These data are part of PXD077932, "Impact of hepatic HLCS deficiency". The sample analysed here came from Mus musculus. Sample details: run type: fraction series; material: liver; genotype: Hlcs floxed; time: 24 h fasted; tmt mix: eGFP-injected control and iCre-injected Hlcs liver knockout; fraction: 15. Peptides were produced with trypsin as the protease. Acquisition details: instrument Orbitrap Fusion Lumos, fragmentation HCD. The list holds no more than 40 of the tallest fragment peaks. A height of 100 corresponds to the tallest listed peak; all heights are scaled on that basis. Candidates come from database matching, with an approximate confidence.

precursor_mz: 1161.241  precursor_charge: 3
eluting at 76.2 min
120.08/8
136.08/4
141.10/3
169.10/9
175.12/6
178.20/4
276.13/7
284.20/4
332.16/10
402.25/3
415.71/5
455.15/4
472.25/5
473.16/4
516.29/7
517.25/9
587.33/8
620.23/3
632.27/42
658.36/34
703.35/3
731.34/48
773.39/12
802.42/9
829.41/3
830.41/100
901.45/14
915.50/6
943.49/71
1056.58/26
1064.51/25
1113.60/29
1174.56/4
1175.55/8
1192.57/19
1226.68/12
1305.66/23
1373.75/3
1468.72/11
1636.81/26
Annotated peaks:
830.41: b6
943.49: b7
731.34: b5
632.27: b4
658.36: y6
1113.60: b9
1056.58: b8
1636.81: y14
1064.51: y9
1305.66: y11
1192.57: y10
901.45: y8
1226.68: b10
773.39: y7
1468.72: y12
332.16: int PAY
517.25: b3
802.42: a6
169.10: int PA
120.08: immonium F
587.33: y5
1175.55: y10-NH3
516.29: y4
276.13: int FQ
915.50: a7
175.12: y1
284.20: int IIG
136.08: immonium Y
1174.56: y10-H2O
402.25: y3
703.35: a5
141.10: int PA-CO
1373.75: b11
Proposed sequence: [+229.1629]-DGDDVVIIGLFQGDGDPAYLQYQDAANNLR (confidence 0.99)
Chemical formula: C150[13C]4H234N39[15N]O52
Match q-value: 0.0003
Protein: Protein disulfide-isomerase A4 (Pdia4, P08003)
Protein positions: 295-324
Order not shown by the fragments: D1-D3, Q12-D16, P17-A18, N28-L29